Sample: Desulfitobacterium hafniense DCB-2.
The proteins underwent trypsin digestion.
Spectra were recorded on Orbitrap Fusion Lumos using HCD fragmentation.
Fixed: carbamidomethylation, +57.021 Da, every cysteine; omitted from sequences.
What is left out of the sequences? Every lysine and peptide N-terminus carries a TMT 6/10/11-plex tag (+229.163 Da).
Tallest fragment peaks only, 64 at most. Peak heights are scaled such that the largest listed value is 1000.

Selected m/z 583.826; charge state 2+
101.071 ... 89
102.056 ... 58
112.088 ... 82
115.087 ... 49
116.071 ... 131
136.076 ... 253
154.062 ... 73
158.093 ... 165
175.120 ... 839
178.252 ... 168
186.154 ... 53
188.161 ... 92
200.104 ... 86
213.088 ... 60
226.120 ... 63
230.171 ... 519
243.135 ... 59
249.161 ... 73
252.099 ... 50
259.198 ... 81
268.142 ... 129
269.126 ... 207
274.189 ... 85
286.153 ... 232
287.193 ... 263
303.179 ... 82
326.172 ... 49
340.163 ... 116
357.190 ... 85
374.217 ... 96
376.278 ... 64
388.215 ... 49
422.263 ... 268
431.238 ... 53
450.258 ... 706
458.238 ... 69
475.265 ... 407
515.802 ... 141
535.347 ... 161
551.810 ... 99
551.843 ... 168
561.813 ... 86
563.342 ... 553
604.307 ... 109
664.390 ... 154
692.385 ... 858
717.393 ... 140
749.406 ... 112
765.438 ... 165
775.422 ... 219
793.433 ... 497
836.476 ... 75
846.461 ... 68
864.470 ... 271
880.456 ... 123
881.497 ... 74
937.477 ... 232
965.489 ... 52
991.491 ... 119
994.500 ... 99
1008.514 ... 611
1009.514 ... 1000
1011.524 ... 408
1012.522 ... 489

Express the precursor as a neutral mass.
With 1.00728 as the proton mass, (m/z − 1.00728) × 2 = 1165.637 Da.

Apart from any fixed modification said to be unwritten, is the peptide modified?
No modification to report.

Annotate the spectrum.
175.120	y1+ +R
303.179	y2+ +Q
374.217	y3+ +A
475.265	y4+ +T
604.307	y5+ +E
717.393	y6+ +I
880.456	y7+ +Y
287.193	b1+ +G
450.258	b2+ +Y
563.342	b3+ +I
692.385	b4+ +E
793.433	b5+ +T
864.470	b6+ +A
158.093	y1-NH3+
286.153	y2-NH3+
357.190	y3-NH3+
458.238	y4-NH3+
775.422	b5-H2O+
846.461	b6-H2O+
259.198	a1+
422.263	a2+
535.347	a3+
664.390	a4+
765.438	a5+
836.476	a6+
200.104	AQ internal
243.135	IE internal
101.071	Q immonium
102.056	E immonium
112.088	R-NH3 immonium
136.076	Y immonium
230.171	intact tag

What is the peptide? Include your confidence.
GYIETAQR, 0.99

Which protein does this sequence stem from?
Helix-turn-helix domain-containing protein (Dhaf_0353, B8G1P7), residues 311 to 318.